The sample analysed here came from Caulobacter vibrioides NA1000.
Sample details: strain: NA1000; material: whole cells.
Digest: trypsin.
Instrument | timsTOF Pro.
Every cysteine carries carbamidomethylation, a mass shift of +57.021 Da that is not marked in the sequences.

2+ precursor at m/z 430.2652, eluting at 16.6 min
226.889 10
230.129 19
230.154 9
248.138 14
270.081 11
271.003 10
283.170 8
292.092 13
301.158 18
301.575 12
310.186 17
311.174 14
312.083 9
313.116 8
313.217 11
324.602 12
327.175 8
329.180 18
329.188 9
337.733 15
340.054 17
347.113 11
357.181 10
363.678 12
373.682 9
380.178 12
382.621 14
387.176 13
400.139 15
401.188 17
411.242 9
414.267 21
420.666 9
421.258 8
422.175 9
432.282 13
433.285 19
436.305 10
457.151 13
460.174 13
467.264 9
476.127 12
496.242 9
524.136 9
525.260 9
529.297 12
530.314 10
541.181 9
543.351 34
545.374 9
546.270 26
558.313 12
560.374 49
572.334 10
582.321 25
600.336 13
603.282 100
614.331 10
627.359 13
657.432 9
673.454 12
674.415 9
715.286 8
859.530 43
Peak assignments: y(4) = 432.282, y(5) +K = 560.374, y(6) +I = 673.454, b(5) = 529.297, b(6) +A = 600.336, y(4)-H2O = 414.267, y(5)-NH3 = 543.351, b(6)-H2O = 582.321, precursor-H2O 2+ = 421.258
Interpretation: GEIKTALK (0.99)
PTMs: none | Chemical formula: C38H70N10O12 | Calculated monoisotopic mass: 858.5175 Da | Share of listed intensity explained: 20% | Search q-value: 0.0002